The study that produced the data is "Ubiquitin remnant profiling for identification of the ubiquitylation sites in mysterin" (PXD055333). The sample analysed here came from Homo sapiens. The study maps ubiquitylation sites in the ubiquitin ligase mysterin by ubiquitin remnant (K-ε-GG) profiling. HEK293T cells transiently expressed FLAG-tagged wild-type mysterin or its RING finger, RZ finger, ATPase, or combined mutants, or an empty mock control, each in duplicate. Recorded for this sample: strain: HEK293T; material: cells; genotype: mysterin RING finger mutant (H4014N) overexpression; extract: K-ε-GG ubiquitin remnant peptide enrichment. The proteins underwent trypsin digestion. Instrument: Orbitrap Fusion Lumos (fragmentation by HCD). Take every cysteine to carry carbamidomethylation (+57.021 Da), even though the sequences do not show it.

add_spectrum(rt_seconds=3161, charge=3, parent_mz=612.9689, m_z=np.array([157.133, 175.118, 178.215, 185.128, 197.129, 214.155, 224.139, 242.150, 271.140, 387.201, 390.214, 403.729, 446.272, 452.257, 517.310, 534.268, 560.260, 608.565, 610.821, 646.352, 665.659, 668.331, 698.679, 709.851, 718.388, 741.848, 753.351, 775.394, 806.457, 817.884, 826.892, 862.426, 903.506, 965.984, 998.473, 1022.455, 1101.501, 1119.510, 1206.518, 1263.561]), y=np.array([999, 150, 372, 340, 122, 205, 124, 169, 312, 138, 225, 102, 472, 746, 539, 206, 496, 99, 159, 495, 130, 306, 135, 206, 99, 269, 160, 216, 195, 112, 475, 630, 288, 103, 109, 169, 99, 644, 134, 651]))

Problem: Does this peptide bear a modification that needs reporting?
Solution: Yes. Modification(s): a diglycine remnant of ubiquitin on K4.

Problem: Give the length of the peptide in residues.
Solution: 16 residues.

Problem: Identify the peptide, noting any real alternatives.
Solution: AIFK[GG]GSPCSEEAGTLR, confident

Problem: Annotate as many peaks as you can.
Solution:
- a2, 157.133
- y1, 175.118
- b2, 185.128
- int. K[GG]GS, 387.201
- int. FK[GG], 390.214
- y4, 446.272
- y5, 517.310
- int. FK[GG]GS, 534.268
- y10^2+, 560.260
- y6, 646.352
- b6, 718.388
- y13^2+, 753.351
- y7, 775.394
- y14-18^2+, 817.884
- y14^2+, 826.892
- y8, 862.426
- y9, 1022.455
- y10-18, 1101.501
- y10, 1119.510
- y12, 1263.561

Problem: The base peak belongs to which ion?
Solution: The peak at m/z 157.133 comes from a2, that is, the first 2 residues (AI), charge 1+, minus CO.

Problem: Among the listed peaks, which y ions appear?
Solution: y1, y4, y5, y6, y7, y8, y9, y10, y12, y13 and y14.

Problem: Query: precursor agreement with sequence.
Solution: The deviation from the calculated m/z of 612.9685 is +0.7 ppm.

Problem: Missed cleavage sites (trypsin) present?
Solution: No missed sites.